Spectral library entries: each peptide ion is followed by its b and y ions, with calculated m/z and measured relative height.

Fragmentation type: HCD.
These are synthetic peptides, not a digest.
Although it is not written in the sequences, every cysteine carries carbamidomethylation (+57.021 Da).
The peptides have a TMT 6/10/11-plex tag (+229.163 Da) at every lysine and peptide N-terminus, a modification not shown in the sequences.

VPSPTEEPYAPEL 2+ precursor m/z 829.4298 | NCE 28
261.145 (200) [y2]
329.239 (500) [b1]
358.197 (9999) [y3]
429.234 (1000) [y4]
513.323 (500) [b3]
689.350 (700) [y6]
711.424 (400) [b5]
840.466 (700) [b6]
969.509 (3899) [b7]
1229.625 (1200) [b9]
1300.662 (7099) [b10]

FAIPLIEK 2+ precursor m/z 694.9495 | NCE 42
376.276 (200) [y1]
377.239 (4599) [b1]
448.276 (9999) [b2]
505.318 (200) [y2]
561.360 (4299) [b3]
618.402 (1500) [y3]
658.413 (200) [b4]
731.486 (300) [y4]
771.497 (300) [b5]
828.539 (4799) [y5]
941.623 (400) [y6]
1012.660 (200) [y7]

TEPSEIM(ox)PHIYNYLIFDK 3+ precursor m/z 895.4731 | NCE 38
331.218 (1100) [b1]
376.276 (9999) [y1]
460.260 (4099) [b2]
491.303 (3000) [y2]
557.313 (200) [b3]
634.313 (4099) [b9^2+]
638.371 (6899) [y3]
644.345 (700) [b4]
690.855 (1300) [b10^2+]
751.455 (4599) [y4]
772.387 (1000) [b11^2+]
773.388 (7402) [b5]
777.930 (200) [y10^2+]
826.456 (500) [y11^2+]
829.408 (1300) [b12^2+]
864.539 (3100) [y5]
886.472 (4799) [b6]
910.940 (800) [b13^2+]
967.482 (300) [b14^2+]
1027.603 (1700) [y6]
1033.507 (4199) [b7]
1141.646 (1600) [y7]
1304.709 (2300) [y8]
1417.793 (600) [y9]
1554.852 (100) [y10]
1651.905 (300) [y11]

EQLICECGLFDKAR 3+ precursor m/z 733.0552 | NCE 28
175.119 (1800) [y1]
246.156 (300) [y2]
302.211 (9999) [y3^2+]
359.213 (1800) [b1]
359.724 (700) [y4^2+]
433.258 (300) [y5^2+]
487.271 (1300) [b2]
489.800 (300) [y6^2+]
518.311 (600) [y7^2+]
598.326 (2600) [y8^2+]
600.355 (1899) [b3]
603.414 (500) [y3]
662.848 (300) [y9^2+]
713.440 (2700) [b4]
742.863 (900) [y10^2+]
799.405 (600) [y11^2+]
855.947 (400) [y12^2+]
865.509 (300) [y5]
873.470 (600) [b5]
919.976 (500) [y13^2+]
976.505 (400) [b12^2+]
1594.744 (300) [b11]